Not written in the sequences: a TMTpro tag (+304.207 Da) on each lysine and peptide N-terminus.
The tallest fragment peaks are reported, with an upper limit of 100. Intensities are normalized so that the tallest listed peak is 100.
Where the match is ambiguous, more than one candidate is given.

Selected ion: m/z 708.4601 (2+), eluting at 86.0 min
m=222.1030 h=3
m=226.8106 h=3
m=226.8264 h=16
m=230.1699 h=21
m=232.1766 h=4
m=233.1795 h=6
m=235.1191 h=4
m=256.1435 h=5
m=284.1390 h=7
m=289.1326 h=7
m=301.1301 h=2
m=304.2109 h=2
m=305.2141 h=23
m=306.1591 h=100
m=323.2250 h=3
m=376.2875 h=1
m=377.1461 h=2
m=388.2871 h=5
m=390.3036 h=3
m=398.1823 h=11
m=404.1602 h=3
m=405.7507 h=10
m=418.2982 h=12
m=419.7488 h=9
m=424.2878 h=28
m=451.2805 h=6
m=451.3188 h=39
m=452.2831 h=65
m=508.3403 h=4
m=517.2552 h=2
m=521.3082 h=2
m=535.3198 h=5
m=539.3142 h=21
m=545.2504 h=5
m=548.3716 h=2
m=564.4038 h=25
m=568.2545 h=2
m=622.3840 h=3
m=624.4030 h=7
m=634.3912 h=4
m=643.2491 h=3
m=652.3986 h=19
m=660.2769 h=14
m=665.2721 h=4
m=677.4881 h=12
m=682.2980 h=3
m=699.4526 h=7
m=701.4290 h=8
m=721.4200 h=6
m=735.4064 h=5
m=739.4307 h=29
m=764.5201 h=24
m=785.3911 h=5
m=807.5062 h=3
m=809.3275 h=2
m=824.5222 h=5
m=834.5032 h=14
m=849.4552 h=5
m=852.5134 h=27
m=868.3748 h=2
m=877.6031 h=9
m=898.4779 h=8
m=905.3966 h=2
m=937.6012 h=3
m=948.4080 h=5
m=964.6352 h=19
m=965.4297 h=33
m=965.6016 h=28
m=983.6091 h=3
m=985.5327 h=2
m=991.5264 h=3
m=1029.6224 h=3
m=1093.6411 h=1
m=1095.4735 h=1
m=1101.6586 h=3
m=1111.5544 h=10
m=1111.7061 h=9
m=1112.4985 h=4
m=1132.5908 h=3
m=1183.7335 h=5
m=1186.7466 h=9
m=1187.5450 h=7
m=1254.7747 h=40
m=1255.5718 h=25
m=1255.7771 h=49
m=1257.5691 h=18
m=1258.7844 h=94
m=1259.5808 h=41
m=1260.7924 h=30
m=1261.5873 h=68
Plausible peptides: {"FSLSLLK": "confident"}
Calculated mass: 1414.9045 Da
Error: +0.8 ppm
Bond coverage: 6 of 6
Explained peaks: 305.2141 whole tag, 424.2878 a1, 451.3188 y1, 452.2831 b1, 521.3082 b2-18, 539.3142 b2, 564.4038 y2, 624.4030 a3, 634.3912 b3-18, 652.3986 b3, 677.4881 y3, 699.4526 p-18^2+, 721.4200 b4-18, 739.4307 b4, 764.5201 y4, 824.5222 a5, 834.5032 b5-18, 852.5134 b5, 877.6031 y5, 937.6012 a6, 964.6352 y6, 965.6016 b6
Further peaks fit a co-eluting peptide: FPWNFDMR/2 at m/z 708.86, with 306.1591 y2, 568.2545 y4, 682.2980 y5, 849.4552 b4, 868.3748 y6, 965.4297 y7, 1111.5544 b6

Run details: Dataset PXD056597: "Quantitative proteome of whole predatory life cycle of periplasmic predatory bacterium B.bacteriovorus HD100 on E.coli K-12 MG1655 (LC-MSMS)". Taxon: Bdellovibrio bacteriovorus HD100. Experimental condition: strain: HD100 and K-12 MG1655; material: cell pellet; genotype: wild type; medium: Ca/HEPES buffer. The proteins were cleaved with trypsin. The data come from Orbitrap Fusion Lumos.